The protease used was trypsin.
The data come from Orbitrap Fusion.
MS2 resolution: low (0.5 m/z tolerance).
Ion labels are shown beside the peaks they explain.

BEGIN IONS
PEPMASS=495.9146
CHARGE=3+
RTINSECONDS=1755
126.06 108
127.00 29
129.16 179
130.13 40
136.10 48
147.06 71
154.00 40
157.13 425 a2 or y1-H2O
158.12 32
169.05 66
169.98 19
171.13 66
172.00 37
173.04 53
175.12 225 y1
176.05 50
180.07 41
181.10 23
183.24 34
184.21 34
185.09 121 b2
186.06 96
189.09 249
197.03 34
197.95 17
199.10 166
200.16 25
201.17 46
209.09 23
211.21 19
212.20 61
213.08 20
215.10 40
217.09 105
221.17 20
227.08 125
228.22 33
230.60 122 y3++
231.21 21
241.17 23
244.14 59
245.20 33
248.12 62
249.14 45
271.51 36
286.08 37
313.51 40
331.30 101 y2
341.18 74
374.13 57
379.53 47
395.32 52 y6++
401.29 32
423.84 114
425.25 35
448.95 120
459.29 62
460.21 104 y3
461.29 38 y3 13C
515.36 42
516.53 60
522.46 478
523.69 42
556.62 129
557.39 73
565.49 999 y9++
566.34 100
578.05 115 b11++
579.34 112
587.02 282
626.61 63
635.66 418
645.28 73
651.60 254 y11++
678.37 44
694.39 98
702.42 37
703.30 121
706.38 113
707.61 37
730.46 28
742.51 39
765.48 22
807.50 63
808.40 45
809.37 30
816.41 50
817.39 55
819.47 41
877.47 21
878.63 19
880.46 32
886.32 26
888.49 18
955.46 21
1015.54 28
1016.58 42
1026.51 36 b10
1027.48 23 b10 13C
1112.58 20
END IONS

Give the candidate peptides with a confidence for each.
#1 ALGDPNELSEERR, firm

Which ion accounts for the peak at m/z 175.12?
At m/z 175.12 the ion is y1, which denotes the last residue (R), charge 1+.

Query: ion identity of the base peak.
Ion y9++ is the peak at m/z 565.49: the last 9 residues (PNELSEERR), charge 2+.

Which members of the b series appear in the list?
b2, b10 and b11.

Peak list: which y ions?
y1, y2, y3, y6, y9 and y11.